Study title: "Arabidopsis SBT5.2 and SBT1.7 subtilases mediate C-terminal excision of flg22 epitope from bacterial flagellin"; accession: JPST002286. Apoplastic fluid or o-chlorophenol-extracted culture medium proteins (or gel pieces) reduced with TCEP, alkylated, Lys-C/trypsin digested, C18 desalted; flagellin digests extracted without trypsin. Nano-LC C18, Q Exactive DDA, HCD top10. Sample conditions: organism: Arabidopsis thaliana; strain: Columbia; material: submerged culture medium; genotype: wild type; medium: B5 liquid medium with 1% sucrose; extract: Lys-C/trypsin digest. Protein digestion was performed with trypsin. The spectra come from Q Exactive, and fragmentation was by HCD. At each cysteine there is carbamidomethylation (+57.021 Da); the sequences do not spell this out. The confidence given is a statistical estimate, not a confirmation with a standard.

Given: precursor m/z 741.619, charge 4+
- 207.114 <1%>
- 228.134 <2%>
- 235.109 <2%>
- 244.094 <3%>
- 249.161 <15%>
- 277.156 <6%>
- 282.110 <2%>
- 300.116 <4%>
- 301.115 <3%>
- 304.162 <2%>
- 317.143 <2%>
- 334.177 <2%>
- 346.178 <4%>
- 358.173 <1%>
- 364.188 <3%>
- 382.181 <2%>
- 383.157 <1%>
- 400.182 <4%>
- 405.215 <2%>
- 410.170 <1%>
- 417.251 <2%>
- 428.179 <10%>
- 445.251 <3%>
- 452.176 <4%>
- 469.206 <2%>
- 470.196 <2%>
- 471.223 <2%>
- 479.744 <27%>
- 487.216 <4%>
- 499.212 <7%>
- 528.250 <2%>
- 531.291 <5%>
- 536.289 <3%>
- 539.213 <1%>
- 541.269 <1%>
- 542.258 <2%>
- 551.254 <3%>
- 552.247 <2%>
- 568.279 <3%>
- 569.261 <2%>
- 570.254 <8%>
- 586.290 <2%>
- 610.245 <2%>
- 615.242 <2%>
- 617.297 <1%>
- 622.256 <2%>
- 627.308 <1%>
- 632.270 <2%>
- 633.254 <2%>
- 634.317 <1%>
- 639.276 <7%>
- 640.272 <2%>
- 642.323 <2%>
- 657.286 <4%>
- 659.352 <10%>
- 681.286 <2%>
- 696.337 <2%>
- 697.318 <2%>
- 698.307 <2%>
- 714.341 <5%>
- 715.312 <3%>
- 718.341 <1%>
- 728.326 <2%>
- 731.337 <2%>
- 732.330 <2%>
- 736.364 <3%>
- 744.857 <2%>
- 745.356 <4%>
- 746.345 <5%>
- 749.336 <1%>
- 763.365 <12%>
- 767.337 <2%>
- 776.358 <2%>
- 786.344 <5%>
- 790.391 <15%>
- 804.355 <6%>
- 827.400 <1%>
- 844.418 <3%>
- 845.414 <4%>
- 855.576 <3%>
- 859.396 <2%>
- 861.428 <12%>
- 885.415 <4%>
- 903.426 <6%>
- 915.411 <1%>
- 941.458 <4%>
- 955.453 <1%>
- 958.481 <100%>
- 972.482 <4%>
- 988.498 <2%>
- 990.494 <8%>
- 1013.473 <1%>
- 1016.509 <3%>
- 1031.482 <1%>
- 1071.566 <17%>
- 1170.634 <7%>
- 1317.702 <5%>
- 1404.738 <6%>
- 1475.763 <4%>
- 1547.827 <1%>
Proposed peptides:
  YISVGNEVQPSDQAASFVLPAMQNIER: almost certain, 99%
Formula: C129H203N35O43S; Cleavages seen: 17 of 26; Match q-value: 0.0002; Order taken from the database: Y1-I2, V4-N6, V8-Q9, P10-A14, E26-R27
Ion assignments: y8 958.481, y8²⁺ 479.744, y9 1071.566, a2 249.161, y6 790.391, b7 763.365, y7 861.428, int(QPSD) 428.179, y5 659.352, int(PSDQAA) 570.254, b9 990.494, y10 1170.634, b2 277.156, y12 1404.738, b7-NH3 746.345, y4 531.291, y11 1317.702, b7-H2O 745.356, b3-H2O 346.178, int(VGNE) 400.182, y8-NH3 941.458, b9-H2O 972.482, y13 1475.763, b8-NH3 845.414, int(GNE) 301.115, b8-H2O 844.418, b4-H2O 445.251, b3 364.188, y9²⁺ 536.289, int(NE) 244.094, precursor³⁺ 988.498, int(SFV) 334.177, y2 304.162, int(VQ) 228.134, int(SF) 235.109, y3 417.251, int(NEVQ) 471.223, int(ASFV) 405.215, y5-NH3 642.323, int(SVGN) 358.173, b6 634.317, b6-NH3 617.297, int(SF-CO) 207.114